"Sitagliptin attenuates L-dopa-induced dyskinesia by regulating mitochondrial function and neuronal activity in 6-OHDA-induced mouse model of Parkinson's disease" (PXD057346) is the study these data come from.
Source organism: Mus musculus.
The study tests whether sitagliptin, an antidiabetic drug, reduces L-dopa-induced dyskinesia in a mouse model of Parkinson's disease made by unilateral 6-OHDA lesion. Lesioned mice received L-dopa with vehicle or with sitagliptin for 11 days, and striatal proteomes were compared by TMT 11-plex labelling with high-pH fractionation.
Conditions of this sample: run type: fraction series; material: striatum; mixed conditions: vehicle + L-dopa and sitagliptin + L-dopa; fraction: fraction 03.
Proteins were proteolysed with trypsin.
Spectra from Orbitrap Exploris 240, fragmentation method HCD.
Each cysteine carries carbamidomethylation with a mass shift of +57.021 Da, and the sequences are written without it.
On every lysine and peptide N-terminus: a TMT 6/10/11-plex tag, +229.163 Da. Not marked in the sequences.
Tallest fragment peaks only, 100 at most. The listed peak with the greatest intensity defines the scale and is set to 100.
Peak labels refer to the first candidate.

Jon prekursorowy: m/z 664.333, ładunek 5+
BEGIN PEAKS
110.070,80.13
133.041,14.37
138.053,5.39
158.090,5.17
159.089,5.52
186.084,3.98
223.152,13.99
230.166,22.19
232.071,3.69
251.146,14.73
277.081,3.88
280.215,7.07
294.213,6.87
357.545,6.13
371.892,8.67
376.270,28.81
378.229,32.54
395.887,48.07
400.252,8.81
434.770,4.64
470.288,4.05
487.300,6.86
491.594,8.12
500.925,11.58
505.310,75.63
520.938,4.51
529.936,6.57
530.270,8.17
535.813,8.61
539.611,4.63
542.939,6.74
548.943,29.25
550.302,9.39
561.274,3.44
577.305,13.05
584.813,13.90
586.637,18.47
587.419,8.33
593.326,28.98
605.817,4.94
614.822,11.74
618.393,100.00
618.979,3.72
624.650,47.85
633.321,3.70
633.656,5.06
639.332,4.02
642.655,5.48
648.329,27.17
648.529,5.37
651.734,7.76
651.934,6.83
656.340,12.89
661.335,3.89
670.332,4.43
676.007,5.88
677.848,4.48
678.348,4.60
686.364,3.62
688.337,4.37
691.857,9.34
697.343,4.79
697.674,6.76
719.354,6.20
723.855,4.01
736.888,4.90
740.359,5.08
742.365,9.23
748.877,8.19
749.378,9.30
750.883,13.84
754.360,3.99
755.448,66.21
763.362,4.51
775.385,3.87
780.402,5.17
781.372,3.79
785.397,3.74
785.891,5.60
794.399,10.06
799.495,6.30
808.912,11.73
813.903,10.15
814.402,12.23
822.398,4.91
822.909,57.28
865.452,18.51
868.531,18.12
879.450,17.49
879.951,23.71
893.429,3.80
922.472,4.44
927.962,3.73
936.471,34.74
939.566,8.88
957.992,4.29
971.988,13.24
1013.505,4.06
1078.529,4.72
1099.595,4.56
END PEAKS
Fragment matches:
* 376.27 = y(1) +K
* 505.31 = y(2) +E
* 618.39 = y(3) +L
* 755.45 = y(4) +H
* 378.23 = y(4)(2+)
* 868.53 = y(5) +L
* 434.77 = y(5)(2+)
* 939.57 = y(6) +A
* 470.29 = y(6)(2+)
* 1099.60 = y(7) +C
* 550.30 = y(7)(2+)
* 614.82 = y(8)(2+) +E
* 688.34 = y(9)(2+) +M(+15.99)
* 723.86 = y(10)(2+) +A
* 587.42 = b(1) +K
* 294.21 = b(1)(2+)
* 799.50 = b(3) +PD
* 400.25 = b(3)(2+)
* 535.81 = b(5)(2+) +RD
* 357.55 = b(5)(3+)
* 593.33 = b(6)(2+) +D
* 395.89 = b(6)(3+)
* 686.36 = b(7)(2+) +W
* 750.88 = b(8)(2+) +E
* 500.93 = b(8)(3+)
* 794.40 = b(9)(2+) +S
* 529.94 = b(9)(3+)
* 822.91 = b(10)(2+) +G
* 548.94 = b(10)(3+)
* 879.45 = b(11)(2+) +L
* 586.64 = b(11)(3+)
* 936.47 = b(12)(2+) +N
* 624.65 = b(12)(3+)
* 971.99 = b(13)(2+) +A
* 648.33 = b(13)(3+)
* 697.34 = b(14)(3+) +M(+15.99)
* 740.36 = b(15)(3+) +E
* 487.30 = y(2)-H2O
* 605.82 = y(8)-H2O(2+)
* 656.34 = y(9)-CH4SO(2+)
* 691.86 = y(10)-CH4SO(2+)
* 584.81 = b(6)-NH3(2+)
* 677.85 = b(7)-NH3(2+)
* 742.37 = b(8)-NH3(2+)
* 785.40 = b(9)-H2O(2+)
* 785.89 = b(9)-NH3(2+)
* 813.90 = b(10)-H2O(2+)
* 814.40 = b(10)-NH3(2+)
* 927.96 = b(12)-NH3(2+)
* 158.09 = int NA-CO
* 186.08 = int NA
* 223.15 = int LH-CO
* 232.07 = int CA
* 251.15 = int LH
* 277.08 = int M(+15.99)E
* 110.07 = imm(H)
* 133.04 = imm(C(cam))
* 159.09 = imm(W)
* 230.17 = cleaved tag
* 530.27 = b(9)(3+) 13C
* 678.35 = b(7)-NH3(2+) 13C
* 697.67 = b(14)(3+) 13C
* 879.95 = b(11)(2+) 13C
Peptide call: KPDRDDWESGLNAM(+15.99)ECALHLEK
Match confidence: high
PTMs: oxidation on M14 | Formula: C134[13C]12H232N35[15N]3O45S2 | Theoretical neutral mass: 3316.6789 Da | Intensity explained: 83% | Bonds covered: 19 of 21 | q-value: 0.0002 | Source protein: Ferritin heavy chain (Fth1, P09528) | Position in protein: 88-109 | Protein's organism: Mus musculus